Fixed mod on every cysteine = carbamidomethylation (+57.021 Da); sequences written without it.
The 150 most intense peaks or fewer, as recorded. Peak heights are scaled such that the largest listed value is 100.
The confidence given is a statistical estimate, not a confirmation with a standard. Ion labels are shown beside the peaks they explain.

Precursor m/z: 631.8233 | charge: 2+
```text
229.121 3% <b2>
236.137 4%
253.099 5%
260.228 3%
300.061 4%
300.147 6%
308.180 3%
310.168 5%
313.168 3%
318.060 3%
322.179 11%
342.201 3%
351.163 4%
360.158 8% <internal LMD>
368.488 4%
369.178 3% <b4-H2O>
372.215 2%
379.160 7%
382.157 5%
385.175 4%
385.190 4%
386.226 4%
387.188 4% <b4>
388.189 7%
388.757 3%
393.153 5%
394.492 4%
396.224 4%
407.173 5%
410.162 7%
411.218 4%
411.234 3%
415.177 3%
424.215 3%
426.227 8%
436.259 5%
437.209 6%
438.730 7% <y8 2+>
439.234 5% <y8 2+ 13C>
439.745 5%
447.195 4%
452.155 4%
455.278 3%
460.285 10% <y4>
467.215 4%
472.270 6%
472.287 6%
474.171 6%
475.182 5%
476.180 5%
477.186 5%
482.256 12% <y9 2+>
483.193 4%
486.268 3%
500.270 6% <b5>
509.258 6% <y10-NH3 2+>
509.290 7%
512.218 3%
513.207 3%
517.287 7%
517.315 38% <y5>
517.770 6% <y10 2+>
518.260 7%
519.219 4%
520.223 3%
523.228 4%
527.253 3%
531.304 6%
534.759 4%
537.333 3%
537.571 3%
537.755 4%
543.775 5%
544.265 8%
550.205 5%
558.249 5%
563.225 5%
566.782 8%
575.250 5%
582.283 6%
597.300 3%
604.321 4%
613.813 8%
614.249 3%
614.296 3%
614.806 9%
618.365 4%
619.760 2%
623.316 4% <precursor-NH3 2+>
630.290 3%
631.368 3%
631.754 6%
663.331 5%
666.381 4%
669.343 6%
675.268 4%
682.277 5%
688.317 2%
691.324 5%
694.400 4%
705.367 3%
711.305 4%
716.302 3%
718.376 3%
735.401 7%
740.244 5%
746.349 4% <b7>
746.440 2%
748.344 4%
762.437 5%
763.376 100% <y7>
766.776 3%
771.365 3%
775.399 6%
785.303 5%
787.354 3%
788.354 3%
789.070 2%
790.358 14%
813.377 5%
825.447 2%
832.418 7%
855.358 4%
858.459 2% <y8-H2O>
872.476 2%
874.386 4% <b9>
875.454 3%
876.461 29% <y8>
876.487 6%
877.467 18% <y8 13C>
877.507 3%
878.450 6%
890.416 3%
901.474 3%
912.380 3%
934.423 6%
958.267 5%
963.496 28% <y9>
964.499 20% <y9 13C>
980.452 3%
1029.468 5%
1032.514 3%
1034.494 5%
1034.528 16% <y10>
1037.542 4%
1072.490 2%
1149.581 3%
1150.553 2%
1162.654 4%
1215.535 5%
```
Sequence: LDASLMDGATLR
Posterior probability: 99%
Elemental formula: C52H91N15O19S
Monoisotopic mass: 1261.6336 Da
Precursor mass error: -1.3 ppm
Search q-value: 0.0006
Protein match: Isoaspartyl peptidase (CCNA_00096, A0A0H3C578)
Measured neutral mass: 1261.632 Da
Residues the ladder does not order: L1-D2, M6-D7, T10-R12

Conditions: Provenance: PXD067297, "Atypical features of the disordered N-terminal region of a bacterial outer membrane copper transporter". The biological material was derived from Caulobacter vibrioides NA1000. Conditions of this sample: strain: NA1000; medium: PYE. The peptides come from proteins digested with trypsin. These spectra were measured on timsTOF Pro.